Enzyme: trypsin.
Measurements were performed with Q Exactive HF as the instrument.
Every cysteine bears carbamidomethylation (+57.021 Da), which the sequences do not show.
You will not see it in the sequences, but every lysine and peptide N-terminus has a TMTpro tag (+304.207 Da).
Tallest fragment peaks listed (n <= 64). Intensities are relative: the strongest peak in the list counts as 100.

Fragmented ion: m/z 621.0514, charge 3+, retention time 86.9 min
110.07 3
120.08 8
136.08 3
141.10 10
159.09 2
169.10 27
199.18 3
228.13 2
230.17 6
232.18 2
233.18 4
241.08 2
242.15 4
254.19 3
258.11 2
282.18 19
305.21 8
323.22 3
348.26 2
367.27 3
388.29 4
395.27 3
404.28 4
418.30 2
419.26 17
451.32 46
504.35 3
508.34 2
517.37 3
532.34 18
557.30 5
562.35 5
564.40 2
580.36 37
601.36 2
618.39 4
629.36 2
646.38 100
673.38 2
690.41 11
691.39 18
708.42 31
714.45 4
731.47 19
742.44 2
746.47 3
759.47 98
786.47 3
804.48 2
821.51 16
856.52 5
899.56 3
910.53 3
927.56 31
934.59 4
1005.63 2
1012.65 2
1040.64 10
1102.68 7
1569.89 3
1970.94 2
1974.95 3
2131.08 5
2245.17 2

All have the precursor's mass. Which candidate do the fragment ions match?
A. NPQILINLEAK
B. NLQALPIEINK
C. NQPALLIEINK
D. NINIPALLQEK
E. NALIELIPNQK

Option D. Compare the matched b and y ions: 2 for A, 3 for B, 2 for C, 14 for D and 2 for E.

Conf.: firm, 99%
Marked peaks: 141.10 (int PA-CO); 169.10 (int PA); 228.13 (int IN); 242.15 (int LQ); 258.11 (int QE); 282.18 (int IPA); 305.21 (tag ion); 395.27 (int IPAL); 419.26 (b1); 451.32 (y1); 504.35 (a2); 532.34 (b2); 562.35 (y2-H2O); 580.36 (y2); 618.39 (a3); 629.36 (b3-NH3); 646.38 (b3); 690.41 (y3-H2O); 691.39 (y3-NH3); 708.42 (y3); 731.47 (a4); 742.44 (b4-NH3); 759.47 (b4); 804.48 (y4-NH3); 821.51 (y4); 856.52 (b5); 899.56 (a6); 910.53 (b6-NH3); 927.56 (b6); 934.59 (y5); 1005.63 (y6); 1012.65 (a7); 1040.64 (b7); 1102.68 (y7)